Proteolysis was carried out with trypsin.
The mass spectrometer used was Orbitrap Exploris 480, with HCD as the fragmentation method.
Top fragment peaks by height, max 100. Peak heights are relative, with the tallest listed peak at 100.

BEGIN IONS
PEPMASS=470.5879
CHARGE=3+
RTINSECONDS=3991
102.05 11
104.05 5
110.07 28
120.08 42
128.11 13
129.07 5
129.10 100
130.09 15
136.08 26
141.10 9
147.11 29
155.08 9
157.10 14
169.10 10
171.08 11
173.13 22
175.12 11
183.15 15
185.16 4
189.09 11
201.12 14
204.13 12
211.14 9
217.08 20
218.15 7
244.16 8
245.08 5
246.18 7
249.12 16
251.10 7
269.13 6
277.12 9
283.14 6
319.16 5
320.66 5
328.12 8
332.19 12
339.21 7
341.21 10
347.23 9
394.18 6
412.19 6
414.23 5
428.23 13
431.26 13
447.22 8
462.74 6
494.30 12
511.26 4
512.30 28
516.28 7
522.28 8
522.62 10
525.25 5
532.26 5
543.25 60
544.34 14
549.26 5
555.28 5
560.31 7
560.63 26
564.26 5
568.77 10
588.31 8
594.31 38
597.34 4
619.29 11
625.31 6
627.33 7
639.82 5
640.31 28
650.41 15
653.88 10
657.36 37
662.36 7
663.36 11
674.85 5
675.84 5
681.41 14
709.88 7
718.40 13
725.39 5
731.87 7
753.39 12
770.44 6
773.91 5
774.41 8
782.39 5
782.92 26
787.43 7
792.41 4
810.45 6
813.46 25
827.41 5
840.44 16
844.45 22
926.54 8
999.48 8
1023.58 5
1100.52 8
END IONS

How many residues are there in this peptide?
Residue count: 12.

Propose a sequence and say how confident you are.
RGVDDPLYFTVK - confident

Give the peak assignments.
147.11 [y1 +K], 246.18 [y2 +V], 347.23 [y3 +T], 494.30 [y4 +F], 657.36 [y5 +Y], 770.44 [y6 +L], 627.33 [y11(2+)], 428.23 [b4], 543.25 [b5 +D], 640.31 [b6 +P], 320.66 [b6(2+)], 753.39 [b7 +L], 532.26 [b9(2+) +YF], 129.10 [y1-H2O], 130.09 [y1-NH3], 525.25 [b5-H2O], 328.12 [DDP internal], 394.18 [YFT-H2O internal], 412.19 [YFT internal], 511.26 [YFTV internal], 120.08 [F immonium], 136.08 [Y immonium]
Likely co-fragmented peptide: VTDEEIRQVEHLVNAK, 4+, precursor 470.75. Ions: 201.12 [b2], 218.15 [y2], 332.19 [y3], 431.26 [y4], 544.34 [y5], 681.41 [y6], 810.45 [y7]